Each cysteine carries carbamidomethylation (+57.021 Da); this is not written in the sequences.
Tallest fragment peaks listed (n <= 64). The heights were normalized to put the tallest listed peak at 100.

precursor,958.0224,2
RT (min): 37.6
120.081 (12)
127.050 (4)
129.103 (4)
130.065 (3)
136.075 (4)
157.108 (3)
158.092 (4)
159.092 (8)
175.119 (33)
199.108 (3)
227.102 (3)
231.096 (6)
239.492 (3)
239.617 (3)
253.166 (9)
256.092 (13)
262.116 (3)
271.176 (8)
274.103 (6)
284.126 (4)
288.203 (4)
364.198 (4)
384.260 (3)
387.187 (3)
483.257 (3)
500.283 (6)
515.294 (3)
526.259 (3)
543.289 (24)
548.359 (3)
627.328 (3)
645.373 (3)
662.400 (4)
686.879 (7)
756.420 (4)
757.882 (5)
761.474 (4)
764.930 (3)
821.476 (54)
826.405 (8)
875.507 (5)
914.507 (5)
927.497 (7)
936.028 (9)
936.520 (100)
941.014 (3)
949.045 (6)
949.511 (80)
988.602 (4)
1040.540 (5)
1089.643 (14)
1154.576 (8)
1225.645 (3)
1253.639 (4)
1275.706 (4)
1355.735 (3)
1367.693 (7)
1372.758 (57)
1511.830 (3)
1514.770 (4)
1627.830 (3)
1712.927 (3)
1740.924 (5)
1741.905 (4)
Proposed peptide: (+43.01)-TELRPGETLNVNFLLR - probable, 85%
Modified residues: carbamylation on the N-terminus | Chemical formula: C84H139N25O26 | Precursor error: -1.1 ppm | Intensity explained: 69% | Backbone bonds with an ion: 13 of 15 | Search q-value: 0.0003 | Source protein: Complement C3 (C3, P01024) | Taxon: Homo sapiens | Order not fixed by the main ion series: T1-E2, G6-E7
Identified fragments:
120.081: imm. F
157.108: y1-H2O
158.092: y1-NH3
175.119: y1
231.096: ET internal
256.092: b2-H2O
262.116: NF internal
271.176: y2-NH3
274.103: b2
284.126: PGE internal
288.203: y2
384.260: y3-NH3
387.187: b3
515.294: a4
526.259: b4-NH3
543.289: b4
548.359: y4
627.328: b11++
645.373: y5-NH3
662.400: y5
686.879: y12++
756.420: y13-NH3++
757.882: b13++
761.474: y6
764.930: y13++
821.476: y14++
826.405: b7
875.507: y7
949.511: p-NH3++
988.602: y8
1040.540: b9
1089.643: y9
1154.576: b10
1253.639: b11
1275.706: y11
1355.735: y12-NH3
1367.693: b12
1372.758: y12
1511.830: y13-NH3
1514.770: b13
1627.830: b14
1712.927: a15
1740.924: b15

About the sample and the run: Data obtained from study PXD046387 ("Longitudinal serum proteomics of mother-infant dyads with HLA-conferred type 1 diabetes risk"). Derived from Homo sapiens. Recorded for this sample: material: serum; clinical group: HLA-conferred type 1 diabetes risk. Protease for the digest: trypsin. The mass spectrometer used was Q Exactive HF, with HCD as the fragmentation method.